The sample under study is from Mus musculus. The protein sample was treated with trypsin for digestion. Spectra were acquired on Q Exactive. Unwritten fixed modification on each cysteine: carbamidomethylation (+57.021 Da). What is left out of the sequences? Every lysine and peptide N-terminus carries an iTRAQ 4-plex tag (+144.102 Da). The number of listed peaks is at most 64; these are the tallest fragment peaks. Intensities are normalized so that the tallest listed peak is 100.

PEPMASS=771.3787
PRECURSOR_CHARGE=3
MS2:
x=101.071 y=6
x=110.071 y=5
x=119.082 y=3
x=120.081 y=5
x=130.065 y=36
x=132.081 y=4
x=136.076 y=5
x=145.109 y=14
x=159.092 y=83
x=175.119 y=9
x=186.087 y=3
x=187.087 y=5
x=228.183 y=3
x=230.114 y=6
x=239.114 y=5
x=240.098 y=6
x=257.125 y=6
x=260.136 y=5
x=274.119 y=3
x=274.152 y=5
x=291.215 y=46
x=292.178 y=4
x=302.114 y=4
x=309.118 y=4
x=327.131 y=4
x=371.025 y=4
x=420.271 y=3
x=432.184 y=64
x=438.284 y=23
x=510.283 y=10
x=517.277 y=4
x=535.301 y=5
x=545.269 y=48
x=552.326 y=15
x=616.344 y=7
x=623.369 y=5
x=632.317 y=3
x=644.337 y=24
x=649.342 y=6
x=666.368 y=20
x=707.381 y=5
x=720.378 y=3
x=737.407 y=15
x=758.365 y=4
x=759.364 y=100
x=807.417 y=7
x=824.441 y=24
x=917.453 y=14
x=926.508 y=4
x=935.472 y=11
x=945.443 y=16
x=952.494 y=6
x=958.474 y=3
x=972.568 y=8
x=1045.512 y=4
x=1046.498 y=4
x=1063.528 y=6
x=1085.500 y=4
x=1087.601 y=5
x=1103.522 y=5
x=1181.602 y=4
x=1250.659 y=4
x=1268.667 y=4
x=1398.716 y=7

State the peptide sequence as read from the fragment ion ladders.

Precursor m/z 771.3787, charge 3+, neutral mass 2311.114 Da.

Stepping through the y ions from the C-terminus, beginning from water plus a proton (19.018):
y1 291.215: +272.197 = K(+144.10)
y2 438.284: +147.069 = F
y3 552.326: +114.042 = N
y4 666.368: +114.042 = N
y5 737.407: +71.039 = A
y6 824.441: +87.034 = S
y7 952.494: +128.053 = Q
y9 1181.602: +229.108 = a gap that fits Q + T (order open)
Step from the final y ion to the whole peptide (MH+): 1130.52 = a stretch of undetermined residues

b ions: N-terminus first, starting mass one proton (1.007):
b1 260.136: +259.129 = D with the terminal +144.10
b3 432.184: +172.048 = a gap that fits D + G (order open)
b4 545.269: +113.085 = L/I
b5 644.337: +99.068 = V
b6 759.364: +115.027 = D
b7 945.443: +186.079 = W

Joining the ladders at b 945.443 and y 1181.602: 186.08 = W

Together the steps give D[172.048]LVDWW[229.108]QSANNFK, with each open stretch written as its mass. Leu and Ile weigh the same, so both are written L.

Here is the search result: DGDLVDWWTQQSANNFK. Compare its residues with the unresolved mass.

The gap of 172.048 is GD, calculated 172.048.
The gap of 229.108 is TQ, calculated 229.106.
Peptide mass: 2311.111 Da (calculated).

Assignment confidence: secure, 99%
Peak annotations: 101.07: imm Q, 120.08: imm F, 145.11: intact tag, 159.09: imm W, 186.09: int AN, 230.11: int TQ, 257.13: int QQ, 260.14: b1, 274.12: int DW-CO, 291.22: y1, 302.11: int DW, 420.27: y2-H2O, 432.18: b3, 438.28: y2, 517.28: a4, 535.30: y3-NH3, 545.27: b4, 552.33: y3, 616.34: a5, 644.34: b5, 649.34: y4-NH3, 666.37: y4, 720.38: y5-NH3, 737.41: y5, 759.36: b6, 807.42: y6-NH3, 824.44: y6, 917.45: a7, 935.47: y7-NH3, 945.44: b7, 952.49: y7, 1063.53: y8-NH3, 1181.60: y9